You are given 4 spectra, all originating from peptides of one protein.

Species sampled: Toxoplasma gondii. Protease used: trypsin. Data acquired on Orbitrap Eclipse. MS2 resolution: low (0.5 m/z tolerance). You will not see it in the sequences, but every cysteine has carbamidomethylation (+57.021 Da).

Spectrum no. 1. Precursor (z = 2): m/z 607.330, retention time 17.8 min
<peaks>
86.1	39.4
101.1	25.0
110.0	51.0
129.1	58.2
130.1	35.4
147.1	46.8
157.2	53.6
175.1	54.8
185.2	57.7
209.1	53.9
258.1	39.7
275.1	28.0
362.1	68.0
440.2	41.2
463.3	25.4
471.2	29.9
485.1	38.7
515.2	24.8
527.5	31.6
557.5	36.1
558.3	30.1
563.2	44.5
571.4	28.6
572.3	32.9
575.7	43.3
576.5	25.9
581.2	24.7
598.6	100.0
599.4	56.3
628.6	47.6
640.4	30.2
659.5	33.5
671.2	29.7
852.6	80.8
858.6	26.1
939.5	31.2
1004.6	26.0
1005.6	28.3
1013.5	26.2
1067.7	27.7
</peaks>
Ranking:
1. ALEGRLPDSQK: 99%
Assigned peaks: 598.6 is prec-H2O++; 852.6 is b8; 362.1 is y3; 129.1 is y1-H2O; 185.2 is b2; 157.2 is a2; 147.1 is y1; 86.1 is imm(L/I); 572.3 is y10++; 939.5 is b9; 640.4 is b6; 275.1 is y2; 1067.7 is b10; 515.2 is y9++

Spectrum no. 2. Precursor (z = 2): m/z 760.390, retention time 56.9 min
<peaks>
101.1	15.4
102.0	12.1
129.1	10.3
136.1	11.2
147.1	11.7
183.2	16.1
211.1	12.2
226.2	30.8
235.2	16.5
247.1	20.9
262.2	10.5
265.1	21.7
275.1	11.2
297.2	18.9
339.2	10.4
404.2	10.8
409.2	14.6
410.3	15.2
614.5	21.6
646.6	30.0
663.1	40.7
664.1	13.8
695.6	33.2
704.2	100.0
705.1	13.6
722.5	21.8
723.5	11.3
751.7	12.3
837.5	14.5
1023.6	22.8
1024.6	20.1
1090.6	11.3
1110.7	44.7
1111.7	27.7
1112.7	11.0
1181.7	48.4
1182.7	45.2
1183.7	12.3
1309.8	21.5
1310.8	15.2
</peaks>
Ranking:
1. LPQASGEDSLALYR: 99%
Assigned peaks: 704.2 is y13++; 1181.7 is y11; 1110.7 is y10; 646.6 is y12-H2O++; 1111.7 is y10 isotope; 1023.6 is y9; 722.5 is y6; 1309.8 is y12; 183.2 is a2; 410.3 is b4; 1310.8 is y12 isotope; 837.5 is y7; 751.7 is prec-H2O++; 211.1 is b2; 723.5 is y6 isotope; 136.1 is imm(Y); 339.2 is b3

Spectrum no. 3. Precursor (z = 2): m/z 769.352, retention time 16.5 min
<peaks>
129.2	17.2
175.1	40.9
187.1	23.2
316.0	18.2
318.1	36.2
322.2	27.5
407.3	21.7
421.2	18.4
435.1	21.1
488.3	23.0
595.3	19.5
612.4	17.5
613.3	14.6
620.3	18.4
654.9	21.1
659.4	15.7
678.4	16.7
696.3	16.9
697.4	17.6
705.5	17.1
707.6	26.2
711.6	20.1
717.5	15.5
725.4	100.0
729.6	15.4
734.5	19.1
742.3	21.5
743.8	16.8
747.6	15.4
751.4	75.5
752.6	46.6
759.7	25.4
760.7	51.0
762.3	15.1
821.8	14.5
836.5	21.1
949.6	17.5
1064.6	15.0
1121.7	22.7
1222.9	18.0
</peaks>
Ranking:
1. DAETGDLESSTERK: 99%
Assigned peaks: 760.7 is prec-H2O++; 707.6 is y6; 187.1 is b2; 1121.7 is y10; 836.5 is y7; 620.3 is y5; 316.0 is b3; 1222.9 is y11; 949.6 is y8; 129.2 is y1-H2O; 1064.6 is y9

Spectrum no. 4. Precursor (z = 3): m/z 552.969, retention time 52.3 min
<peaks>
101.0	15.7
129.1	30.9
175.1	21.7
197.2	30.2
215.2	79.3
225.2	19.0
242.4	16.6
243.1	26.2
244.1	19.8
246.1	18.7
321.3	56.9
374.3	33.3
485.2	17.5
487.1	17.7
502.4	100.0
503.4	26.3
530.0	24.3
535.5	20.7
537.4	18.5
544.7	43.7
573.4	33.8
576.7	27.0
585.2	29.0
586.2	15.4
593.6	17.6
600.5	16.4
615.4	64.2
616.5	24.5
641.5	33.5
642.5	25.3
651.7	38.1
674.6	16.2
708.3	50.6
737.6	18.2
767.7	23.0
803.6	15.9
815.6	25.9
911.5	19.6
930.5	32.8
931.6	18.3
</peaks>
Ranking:
1. ELLDQKDSLLQQAR: 99%
Assigned peaks: 502.4 is y4; 215.2 is a2; 615.4 is y5; 708.3 is y12++; 651.7 is y11++; 374.3 is y3; 930.5 is y8; 503.4 is y4 isotope; 243.1 is b2; 815.6 is y7; 616.5 is y5 isotope; 530.0 is y9++; 175.1 is y1; 911.5 is b8-H2O; 225.2 is b2-H2O; 246.1 is y2; 931.6 is y8 isotope; 485.2 is y4-NH3

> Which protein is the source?
Uncharacterized protein (TGME49_271090, S8F1J0).

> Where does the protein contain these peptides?
DAETGDLESSTERK (263-276), ELLDQKDSLLQQAR (367-380), ALEGRLPDSQK (605-615), LPQASGEDSLALYR (760-773).

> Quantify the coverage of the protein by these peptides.
Covered: 53 of 1272 residues = 4%.